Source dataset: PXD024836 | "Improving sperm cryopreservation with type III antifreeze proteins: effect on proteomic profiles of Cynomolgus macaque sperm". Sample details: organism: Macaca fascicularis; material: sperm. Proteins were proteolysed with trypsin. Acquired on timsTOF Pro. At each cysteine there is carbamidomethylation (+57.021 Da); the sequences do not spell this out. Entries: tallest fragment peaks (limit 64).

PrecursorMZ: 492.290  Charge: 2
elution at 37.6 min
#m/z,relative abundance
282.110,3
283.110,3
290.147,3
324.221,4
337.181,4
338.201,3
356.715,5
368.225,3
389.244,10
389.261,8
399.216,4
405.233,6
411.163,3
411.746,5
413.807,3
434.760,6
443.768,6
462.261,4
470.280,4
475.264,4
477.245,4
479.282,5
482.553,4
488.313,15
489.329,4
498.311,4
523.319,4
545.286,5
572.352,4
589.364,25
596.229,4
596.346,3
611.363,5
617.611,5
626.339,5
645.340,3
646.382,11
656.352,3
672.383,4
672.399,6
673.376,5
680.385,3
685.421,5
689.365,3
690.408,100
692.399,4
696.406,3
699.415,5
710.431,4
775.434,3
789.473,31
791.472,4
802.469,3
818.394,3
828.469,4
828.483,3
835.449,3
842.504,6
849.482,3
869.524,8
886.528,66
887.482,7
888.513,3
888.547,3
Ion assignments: 389.244 = y3 | 434.760 = y8-H2O^2 | 443.768 = y8^2 | 488.313 = y4 | 589.364 = y5 | 672.399 = y6-H2O | 673.376 = y6-NH3 | 690.408 = y6 | 789.473 = y7 | 791.472 = b8-H2O | 886.528 = y8
Putative peptide: PPVTTVLTR
ID confidence: firm
Mods: none
Matched intensity: 55%
Bond coverage: 6 of 8
Neutral mass: 982.565 Da
Peptide ends: one end was not made by the enzyme
Order not shown by the fragments: L7-R9